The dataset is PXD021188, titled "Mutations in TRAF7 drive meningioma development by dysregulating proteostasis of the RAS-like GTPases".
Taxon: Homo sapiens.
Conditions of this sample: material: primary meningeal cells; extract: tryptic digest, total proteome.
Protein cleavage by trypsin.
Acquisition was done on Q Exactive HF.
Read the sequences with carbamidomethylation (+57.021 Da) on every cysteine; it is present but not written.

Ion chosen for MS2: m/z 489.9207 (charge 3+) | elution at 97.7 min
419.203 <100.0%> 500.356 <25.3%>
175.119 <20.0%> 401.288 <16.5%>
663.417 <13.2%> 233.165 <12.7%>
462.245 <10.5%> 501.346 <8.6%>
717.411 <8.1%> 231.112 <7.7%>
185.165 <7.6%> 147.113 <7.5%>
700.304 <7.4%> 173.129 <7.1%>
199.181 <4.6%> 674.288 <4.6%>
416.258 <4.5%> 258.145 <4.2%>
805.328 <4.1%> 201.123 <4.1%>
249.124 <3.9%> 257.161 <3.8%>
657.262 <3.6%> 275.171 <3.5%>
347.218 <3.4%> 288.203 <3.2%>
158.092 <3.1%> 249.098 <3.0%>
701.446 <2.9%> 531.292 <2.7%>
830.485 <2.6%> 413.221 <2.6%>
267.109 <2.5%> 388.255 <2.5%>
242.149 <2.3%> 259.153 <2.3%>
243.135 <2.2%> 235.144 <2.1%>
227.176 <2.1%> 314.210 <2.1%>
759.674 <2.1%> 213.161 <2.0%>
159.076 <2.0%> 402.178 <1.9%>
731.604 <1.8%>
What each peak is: 175.119 -> y1; 288.203 -> y2; 401.288 -> y3; 500.356 -> y4; 663.417 -> y5; 674.288 -> b6; 805.328 -> b7; 158.092 -> y1-NH3; 657.262 -> b6-NH3
First choice: KNDMANMYVLLR, 99%
PTMs: none
Molecular formula: C63H106N18O18S2
Precursor mass error: +2.0 ppm
Matched intensity: 27%
Protein: Cullin-2 (CUL2, Q13617)
Organism: Homo sapiens
Observed mass: 1466.740 Da
Order not fixed by the main ion series: K1-N6